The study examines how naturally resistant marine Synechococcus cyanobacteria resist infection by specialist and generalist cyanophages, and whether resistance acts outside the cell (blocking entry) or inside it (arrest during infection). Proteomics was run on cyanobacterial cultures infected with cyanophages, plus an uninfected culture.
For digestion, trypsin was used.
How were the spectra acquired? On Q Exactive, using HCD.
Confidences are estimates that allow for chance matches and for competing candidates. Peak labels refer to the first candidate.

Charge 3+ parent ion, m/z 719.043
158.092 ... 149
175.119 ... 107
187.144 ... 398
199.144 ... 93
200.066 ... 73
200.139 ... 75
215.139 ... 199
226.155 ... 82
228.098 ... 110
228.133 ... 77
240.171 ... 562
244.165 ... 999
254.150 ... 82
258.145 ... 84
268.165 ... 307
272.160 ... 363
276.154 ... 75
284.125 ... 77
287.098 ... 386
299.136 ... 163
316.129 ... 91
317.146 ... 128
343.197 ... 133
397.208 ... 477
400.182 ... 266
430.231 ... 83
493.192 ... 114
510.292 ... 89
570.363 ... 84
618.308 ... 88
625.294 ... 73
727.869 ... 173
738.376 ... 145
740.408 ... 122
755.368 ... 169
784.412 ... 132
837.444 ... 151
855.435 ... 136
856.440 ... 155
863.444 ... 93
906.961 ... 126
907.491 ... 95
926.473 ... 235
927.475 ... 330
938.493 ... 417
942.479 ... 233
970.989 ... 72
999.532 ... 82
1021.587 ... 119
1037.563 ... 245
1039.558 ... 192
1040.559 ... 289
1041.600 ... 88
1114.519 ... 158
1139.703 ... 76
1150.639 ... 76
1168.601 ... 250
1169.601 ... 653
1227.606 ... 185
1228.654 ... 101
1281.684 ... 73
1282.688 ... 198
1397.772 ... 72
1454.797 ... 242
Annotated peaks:
| m/z | ion |
|---|---|
| 276.154 | y2 +EK |
| 618.308 | y5 +NVE |
| 755.368 | y6 +H |
| 1114.519 | y9 +DMI |
| 1227.606 | y10 +L |
| 727.869 | y13 2+ +GGI |
| 784.412 | y14 2+ +I |
| 863.444 | y16 2+ +SA |
| 906.961 | y17 2+ +S |
| 942.479 | y18 2+ +A |
| 272.160 | b2 +[Carbamidomethyl]-TL |
| 343.197 | b3 +A |
| 430.231 | b4 +S |
| 1041.600 | b11 |
| 258.145 | y2-H2O |
| 254.150 | b2-H2O |
| 244.165 | a2 |
| 228.133 | int. IGG |
| 317.146 | int. ASSA |
Putative IDs:
#1 [Carbamidomethyl]-TLASSAIGGILDMIHNVEEK (65%)
#2 none of these (35%)